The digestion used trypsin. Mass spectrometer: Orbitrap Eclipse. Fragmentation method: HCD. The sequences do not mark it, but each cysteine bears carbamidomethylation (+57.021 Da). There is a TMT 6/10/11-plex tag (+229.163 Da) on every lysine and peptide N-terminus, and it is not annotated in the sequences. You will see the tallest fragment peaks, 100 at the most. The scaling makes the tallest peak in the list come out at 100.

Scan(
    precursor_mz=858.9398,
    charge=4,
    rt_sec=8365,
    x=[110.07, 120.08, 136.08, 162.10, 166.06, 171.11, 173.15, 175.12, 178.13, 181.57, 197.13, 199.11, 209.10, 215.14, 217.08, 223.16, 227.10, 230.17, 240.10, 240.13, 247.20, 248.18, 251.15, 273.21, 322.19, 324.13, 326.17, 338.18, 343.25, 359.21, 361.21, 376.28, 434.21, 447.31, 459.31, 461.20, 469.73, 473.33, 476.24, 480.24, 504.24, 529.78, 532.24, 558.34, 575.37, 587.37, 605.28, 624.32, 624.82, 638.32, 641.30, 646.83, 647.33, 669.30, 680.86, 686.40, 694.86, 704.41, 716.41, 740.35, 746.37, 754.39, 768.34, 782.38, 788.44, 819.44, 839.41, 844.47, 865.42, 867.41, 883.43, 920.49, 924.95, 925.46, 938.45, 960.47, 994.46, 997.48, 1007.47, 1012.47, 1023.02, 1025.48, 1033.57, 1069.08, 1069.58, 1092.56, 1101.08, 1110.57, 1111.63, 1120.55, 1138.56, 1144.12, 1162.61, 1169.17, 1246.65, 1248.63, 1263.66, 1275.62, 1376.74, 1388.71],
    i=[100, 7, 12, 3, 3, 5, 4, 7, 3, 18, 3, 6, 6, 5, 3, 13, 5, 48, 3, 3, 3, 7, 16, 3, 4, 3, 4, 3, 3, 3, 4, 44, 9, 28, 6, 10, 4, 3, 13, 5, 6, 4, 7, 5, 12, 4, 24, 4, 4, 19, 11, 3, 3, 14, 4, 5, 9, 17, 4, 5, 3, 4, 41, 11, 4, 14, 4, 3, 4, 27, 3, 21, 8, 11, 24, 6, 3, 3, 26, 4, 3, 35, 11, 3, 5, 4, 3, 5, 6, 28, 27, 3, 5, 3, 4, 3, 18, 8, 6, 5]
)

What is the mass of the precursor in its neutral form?
3431.730 Da. Working: subtract the proton mass 1.00728 from the m/z, then multiply by 4.

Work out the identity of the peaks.
376.28 is y1; 447.31 is y2; 575.37 is y3; 704.41 is y4; 819.44 is y5; 920.49 is y6; 1033.57 is y7; 1162.61 is y8; 1263.66 is y9; 1376.74 is y10; 1023.02 is y16(2+); 361.21 is b1; 476.24 is b2; 605.28 is b3; 768.34 is b4; 867.41 is b5; 938.45 is b6; 1025.48 is b7; 1138.56 is b8; 1275.62 is b9; 638.32 is b9(2+); 1388.71 is b10; 694.86 is b10(2+); 924.95 is b14(2+); 960.47 is b15(2+); 558.34 is y3-NH3; 686.40 is y4-H2O; 1007.47 is b7-H2O; 1120.55 is b8-H2O; 740.35 is a4; 839.41 is a5; 997.48 is a7; 1110.57 is a8; 171.11 is VA internal; 197.13 is LT-H2O internal; 199.11 is PT internal; 209.10 is AH internal; 215.14 is LT internal; 217.08 is TD internal; 223.16 is LH-CO internal; 251.15 is LH internal; 322.19 is AHL internal; 324.13 is DAH internal; 338.18 is SLH internal; 461.20 is PTFD internal; 532.24 is PTFDA internal; 669.30 is PTFDAH internal; 110.07 is H immonium; 120.08 is F immonium; 136.08 is Y immonium; 230.17 is whole tag; 925.46 is b14(2+) 13C

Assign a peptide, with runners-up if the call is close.
MDEYVASLHLPTFDAHLTELTDEQAK (prob. 99%)

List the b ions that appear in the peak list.
b1, b2, b3, b4, b5, b6, b7, b8, b9, b10, b14 and b15.